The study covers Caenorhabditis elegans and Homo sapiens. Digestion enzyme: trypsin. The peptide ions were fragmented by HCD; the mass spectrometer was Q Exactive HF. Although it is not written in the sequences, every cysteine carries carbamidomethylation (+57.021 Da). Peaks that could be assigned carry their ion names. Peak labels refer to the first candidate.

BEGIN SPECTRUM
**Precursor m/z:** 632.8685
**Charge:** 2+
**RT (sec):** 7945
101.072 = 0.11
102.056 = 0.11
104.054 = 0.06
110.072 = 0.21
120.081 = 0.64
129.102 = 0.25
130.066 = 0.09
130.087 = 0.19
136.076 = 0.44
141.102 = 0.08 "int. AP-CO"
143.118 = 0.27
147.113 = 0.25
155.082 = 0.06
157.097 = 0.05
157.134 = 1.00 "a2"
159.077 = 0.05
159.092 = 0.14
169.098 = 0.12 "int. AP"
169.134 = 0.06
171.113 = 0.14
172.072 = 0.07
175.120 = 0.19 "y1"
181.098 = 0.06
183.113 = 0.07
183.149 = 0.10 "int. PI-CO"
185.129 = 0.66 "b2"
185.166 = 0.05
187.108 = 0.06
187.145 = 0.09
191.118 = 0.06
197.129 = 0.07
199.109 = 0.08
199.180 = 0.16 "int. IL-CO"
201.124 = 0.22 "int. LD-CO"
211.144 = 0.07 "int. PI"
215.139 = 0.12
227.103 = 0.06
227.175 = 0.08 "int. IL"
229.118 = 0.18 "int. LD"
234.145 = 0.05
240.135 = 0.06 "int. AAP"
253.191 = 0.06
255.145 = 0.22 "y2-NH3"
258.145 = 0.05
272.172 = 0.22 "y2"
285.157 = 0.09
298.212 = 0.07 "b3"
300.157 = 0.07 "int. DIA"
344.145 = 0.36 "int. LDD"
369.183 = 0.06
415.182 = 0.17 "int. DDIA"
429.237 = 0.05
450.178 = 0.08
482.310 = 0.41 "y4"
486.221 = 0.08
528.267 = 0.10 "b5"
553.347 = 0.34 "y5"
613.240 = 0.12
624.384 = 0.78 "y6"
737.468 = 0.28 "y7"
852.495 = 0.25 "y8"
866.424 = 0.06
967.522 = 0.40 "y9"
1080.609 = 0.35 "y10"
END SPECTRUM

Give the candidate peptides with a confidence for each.
AILDDIAAPIPR
Confidence in the match: 99%